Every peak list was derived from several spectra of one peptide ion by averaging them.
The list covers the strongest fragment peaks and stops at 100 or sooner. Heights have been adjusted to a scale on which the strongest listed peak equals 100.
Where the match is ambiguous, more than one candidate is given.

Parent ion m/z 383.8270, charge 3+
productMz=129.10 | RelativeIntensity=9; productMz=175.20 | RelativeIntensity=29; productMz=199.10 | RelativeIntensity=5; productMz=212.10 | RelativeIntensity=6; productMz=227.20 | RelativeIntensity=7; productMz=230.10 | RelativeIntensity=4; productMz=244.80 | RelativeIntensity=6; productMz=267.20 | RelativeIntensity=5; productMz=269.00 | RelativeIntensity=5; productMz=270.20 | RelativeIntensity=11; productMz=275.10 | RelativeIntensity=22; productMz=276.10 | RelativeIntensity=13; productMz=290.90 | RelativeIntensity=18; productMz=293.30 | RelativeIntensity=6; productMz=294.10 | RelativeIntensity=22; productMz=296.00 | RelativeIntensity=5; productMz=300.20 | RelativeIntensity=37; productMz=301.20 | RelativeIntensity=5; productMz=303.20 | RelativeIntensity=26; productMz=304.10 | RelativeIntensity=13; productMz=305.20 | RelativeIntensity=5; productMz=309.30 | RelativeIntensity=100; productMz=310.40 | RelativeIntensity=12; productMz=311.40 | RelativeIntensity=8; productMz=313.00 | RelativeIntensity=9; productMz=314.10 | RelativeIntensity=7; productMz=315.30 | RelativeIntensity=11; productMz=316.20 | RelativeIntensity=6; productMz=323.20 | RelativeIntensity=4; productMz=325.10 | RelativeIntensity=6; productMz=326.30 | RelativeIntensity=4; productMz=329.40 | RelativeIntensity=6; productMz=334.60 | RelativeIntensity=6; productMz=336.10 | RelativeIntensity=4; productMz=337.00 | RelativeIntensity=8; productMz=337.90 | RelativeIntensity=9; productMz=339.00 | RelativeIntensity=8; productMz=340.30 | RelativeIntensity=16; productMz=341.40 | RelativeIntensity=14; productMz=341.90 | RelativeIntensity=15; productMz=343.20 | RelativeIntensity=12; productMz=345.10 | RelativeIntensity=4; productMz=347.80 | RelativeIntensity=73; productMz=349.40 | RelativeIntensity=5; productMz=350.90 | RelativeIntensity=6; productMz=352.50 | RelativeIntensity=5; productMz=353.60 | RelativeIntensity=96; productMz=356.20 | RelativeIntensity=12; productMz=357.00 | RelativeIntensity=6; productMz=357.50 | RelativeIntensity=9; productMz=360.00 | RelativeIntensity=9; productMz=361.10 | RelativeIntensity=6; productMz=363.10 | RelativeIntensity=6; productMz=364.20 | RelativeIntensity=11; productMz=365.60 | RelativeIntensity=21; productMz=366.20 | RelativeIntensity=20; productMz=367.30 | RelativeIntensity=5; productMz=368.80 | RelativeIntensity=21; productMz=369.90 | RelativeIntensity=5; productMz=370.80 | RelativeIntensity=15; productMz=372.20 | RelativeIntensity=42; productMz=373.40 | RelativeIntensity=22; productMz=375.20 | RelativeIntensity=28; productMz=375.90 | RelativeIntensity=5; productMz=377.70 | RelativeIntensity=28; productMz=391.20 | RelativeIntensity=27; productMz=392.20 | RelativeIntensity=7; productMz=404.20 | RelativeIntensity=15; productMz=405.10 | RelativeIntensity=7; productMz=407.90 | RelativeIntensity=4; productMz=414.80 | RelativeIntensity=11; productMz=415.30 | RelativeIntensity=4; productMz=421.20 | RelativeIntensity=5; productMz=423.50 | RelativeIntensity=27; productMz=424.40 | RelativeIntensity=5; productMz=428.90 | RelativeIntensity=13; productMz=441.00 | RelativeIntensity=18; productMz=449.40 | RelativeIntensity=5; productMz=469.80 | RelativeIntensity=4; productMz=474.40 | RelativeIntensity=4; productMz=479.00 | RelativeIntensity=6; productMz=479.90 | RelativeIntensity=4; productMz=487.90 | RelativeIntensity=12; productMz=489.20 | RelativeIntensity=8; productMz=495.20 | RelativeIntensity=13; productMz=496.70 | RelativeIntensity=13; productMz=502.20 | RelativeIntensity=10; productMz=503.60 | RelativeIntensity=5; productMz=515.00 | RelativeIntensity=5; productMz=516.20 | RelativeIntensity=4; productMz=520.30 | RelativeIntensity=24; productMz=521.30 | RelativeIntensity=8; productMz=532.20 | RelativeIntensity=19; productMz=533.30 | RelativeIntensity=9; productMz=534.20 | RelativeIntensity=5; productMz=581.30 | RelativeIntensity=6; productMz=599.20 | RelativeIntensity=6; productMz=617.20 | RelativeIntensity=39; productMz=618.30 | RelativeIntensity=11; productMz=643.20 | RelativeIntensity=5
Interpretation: C(pyrocam)C(cam)TKPESER
Match confidence: 99%
Mods: cyclised carbamidomethylation on C1 and carbamidomethylation on C2 | Share of listed intensity explained: 18% | Backbone bonds with an ion: 4 of 8 | Taxon: Bos taurus | Order not shown by the fragments: C1-K4, S7-E8
Peak labels: 175.20 y1; 309.30 y5²⁺; 391.20 y3; 392.20 y3 13C; 520.30 y4; 521.30 y4 13C; 617.20 y5; 618.30 y5 13C

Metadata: Species sampled: Bos taurus. Fragmented by CID. Fragments were measured at unit resolution, so match them within 0.5 m/z.